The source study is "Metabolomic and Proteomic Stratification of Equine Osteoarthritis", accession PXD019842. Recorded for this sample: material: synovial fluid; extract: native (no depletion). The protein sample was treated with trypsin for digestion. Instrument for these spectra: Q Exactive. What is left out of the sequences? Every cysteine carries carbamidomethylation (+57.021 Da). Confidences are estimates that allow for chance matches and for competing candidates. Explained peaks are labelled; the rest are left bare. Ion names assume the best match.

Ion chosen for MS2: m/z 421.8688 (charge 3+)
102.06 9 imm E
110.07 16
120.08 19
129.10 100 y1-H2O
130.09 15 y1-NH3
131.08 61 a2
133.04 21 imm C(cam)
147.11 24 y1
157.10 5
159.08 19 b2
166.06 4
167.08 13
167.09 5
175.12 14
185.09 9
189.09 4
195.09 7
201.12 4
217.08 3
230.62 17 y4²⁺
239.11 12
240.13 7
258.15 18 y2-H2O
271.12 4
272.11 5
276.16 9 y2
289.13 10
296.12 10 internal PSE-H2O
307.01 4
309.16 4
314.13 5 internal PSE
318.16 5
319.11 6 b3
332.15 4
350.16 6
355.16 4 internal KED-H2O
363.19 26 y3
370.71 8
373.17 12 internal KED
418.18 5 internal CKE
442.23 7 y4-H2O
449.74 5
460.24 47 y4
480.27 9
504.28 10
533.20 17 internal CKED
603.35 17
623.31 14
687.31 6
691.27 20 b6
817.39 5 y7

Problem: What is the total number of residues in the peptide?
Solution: Length: 11 residues.

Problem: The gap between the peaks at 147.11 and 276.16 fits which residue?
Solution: The residue matching the gap of 129.05 is glutamate (E), residue mass 129.04.

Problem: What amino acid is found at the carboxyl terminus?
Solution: It is lysine (K).

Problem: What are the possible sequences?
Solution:
  SACKEDIPSEK - 0.99

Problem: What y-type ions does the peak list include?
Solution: y1, y2, y3, y4 and y7.

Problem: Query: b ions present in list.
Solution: b2, b3 and b6.

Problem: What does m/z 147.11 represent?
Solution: The annotation at m/z 147.11 is y1, which stands for the last residue (K), charge 1+.